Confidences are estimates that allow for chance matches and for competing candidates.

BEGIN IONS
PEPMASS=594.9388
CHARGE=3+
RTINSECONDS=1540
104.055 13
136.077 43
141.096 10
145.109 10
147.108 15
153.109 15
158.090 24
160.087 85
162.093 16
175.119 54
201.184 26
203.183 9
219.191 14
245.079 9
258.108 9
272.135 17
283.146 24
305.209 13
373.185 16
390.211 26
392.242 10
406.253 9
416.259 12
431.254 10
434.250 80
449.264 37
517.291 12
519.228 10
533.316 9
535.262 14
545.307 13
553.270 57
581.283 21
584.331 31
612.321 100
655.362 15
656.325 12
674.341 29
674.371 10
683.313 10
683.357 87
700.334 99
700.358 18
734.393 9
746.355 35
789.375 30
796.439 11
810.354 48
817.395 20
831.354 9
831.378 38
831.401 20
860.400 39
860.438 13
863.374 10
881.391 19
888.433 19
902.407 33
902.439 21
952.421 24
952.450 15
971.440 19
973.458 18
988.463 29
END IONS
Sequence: [+304.2054]-EM[+15.9949]NDAAMFYTNR
ID confidence: 99%
Could also be: none found
Precursor error: -4.1 ppm
Bond coverage: 9 of 11
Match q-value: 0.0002
Protein match: Adenylyl cyclase-associated protein 1 (Cap1, P40124)
Species: Mus musculus
Precursor neutral mass: 1781.795 Da
Stretches of unproven order: N3-D4, T10-N11
Assignments:
175.119  y1+
390.211  y3+
553.270  y4+
700.334  y5+
831.378  y6+
902.407  y7+
973.458  y8+
434.250  b1+
581.283  b2+
810.354  b4+
881.391  b5+
952.421  b6+
158.090  y1-NH3+
272.135  y2-NH3+
373.185  y3-NH3+
535.262  y4-H2O+
683.313  y5-NH3+
517.291  b2-CH4SO+
746.355  b4-CH4SO+
817.395  b5-CH4SO+
863.374  b5-H2O+
888.433  b6-CH4SO+
406.253  a1+
258.108  internal-DAA
104.055  imm. M
136.077  imm. Y
305.209  tag ion

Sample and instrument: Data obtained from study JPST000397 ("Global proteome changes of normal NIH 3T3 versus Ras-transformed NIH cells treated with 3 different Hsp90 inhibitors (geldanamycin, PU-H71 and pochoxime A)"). Organism(s): Mus musculus. Recorded for this sample: material: cultured fibroblast cells; time: 24 h treatment; medium: DMEM with 10% fetal bovine serum; mixed in run: normal NIH-3T3 and Ras-transformed NIH-3T3 cells treated with vehicle (DMSO), geldanamycin, PU-H71 or pochoxime A. Digestion was done with trypsin. Instrument = TripleTOF 5600.